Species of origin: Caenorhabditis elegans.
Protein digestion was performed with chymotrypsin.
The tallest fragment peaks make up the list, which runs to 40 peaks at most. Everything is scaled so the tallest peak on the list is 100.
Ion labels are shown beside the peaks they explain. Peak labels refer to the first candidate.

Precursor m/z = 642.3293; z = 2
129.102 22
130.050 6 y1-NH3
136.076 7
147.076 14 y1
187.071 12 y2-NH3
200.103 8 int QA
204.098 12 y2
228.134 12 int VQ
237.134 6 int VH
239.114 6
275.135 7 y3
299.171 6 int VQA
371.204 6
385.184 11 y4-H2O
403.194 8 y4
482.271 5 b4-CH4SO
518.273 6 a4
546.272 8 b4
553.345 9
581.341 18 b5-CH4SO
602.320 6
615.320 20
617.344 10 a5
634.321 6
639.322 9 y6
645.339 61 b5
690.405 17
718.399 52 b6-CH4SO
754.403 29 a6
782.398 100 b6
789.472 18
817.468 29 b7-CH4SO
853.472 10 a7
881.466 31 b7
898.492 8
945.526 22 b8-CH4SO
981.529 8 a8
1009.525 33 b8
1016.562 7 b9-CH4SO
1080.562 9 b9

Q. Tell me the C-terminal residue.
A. Glutamine (Q)

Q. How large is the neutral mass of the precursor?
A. It comes to 1282.644 Da, via (m/z − 1.00728) × 2.

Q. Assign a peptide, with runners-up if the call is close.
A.
- M[+15.9949]REIVHVQAGQ [0.99]